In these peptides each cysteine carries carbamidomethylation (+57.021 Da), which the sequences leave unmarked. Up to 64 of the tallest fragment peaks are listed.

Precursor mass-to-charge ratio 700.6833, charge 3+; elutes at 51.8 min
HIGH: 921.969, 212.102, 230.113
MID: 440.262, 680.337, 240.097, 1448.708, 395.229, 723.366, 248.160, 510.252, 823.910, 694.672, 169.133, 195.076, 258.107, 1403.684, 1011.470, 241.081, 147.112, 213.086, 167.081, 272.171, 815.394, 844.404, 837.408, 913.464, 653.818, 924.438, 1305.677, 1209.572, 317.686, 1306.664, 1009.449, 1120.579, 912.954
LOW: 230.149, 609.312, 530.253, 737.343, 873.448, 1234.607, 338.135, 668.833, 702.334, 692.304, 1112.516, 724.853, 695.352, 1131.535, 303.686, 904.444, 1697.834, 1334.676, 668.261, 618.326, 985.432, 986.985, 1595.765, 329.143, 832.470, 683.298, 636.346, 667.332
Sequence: QEPVSRPPPTSSNGGVDFTK, confident
Modifications: none
Calculated monoisotopic mass: 2099.0283 Da
Error: -0.1 ppm
Bonds covered: 15 of 19
Measured neutral mass: 2099.028 Da
Order not fixed by the main ion series: Q1-E2, S5-R6, G14-V16
Identified fragments: 147.112 is y1, 230.113 is a2, 230.149 is y2-18, 240.097 is b2-18, 241.081 is b2-17, 248.160 is y2, 258.107 is b2, 329.143 is internal GGVD, 338.135 is b3-17, 395.229 is y3, 440.262 is internal PVSR, 510.252 is y4, 653.818 is y13(2+), 680.337 is b6-17, 694.672 is precursor-18(3+), 702.334 is y14(2+), 723.366 is y7, 815.394 is y16-17(2+), 823.910 is y16(2+), 837.408 is y8, 844.404 is b17-18(2+), 873.448 is y17(2+), 912.954 is y18-18(2+), 913.464 is y18-17(2+), 921.969 is y18(2+), 924.438 is y9, 1011.470 is y10, 1112.516 is y11, 1209.572 is y12, 1403.684 is y14

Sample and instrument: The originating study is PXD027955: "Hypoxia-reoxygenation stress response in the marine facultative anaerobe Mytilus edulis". The sample was prepared from Mytilus edulis. The sample was digested using trypsin. MS used: Q Exactive.